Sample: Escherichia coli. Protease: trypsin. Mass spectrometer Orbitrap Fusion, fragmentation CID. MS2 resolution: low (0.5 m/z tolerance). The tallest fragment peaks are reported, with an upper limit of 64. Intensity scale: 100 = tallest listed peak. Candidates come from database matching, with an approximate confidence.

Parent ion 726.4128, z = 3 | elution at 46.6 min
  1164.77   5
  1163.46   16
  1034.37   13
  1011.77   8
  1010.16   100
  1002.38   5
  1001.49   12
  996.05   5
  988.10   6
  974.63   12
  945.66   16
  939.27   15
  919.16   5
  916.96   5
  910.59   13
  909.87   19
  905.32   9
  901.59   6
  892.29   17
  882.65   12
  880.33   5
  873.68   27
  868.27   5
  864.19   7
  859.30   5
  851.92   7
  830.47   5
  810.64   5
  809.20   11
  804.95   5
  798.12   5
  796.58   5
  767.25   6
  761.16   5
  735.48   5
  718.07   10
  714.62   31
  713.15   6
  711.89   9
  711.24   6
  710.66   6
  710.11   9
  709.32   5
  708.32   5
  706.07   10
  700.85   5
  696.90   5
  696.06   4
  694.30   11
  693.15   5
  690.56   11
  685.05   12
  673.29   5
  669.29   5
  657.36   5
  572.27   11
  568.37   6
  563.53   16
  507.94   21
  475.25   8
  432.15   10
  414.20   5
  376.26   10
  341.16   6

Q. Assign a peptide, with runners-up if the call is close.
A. (tmt)-ALGWK(tmt)PQETFESGIR
Probability: 99%
Close rivals: none

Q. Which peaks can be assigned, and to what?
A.
432.15,y4
708.32,y6
1163.46,y10
882.65,y13^2
939.27,y14^2
657.36,b4
685.05,b8^2
735.48,b9^2
916.96,b12^2
945.66,b13^2
507.94,b5^2 or y11^3
809.20,y7 or b10^2

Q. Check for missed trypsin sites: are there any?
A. None.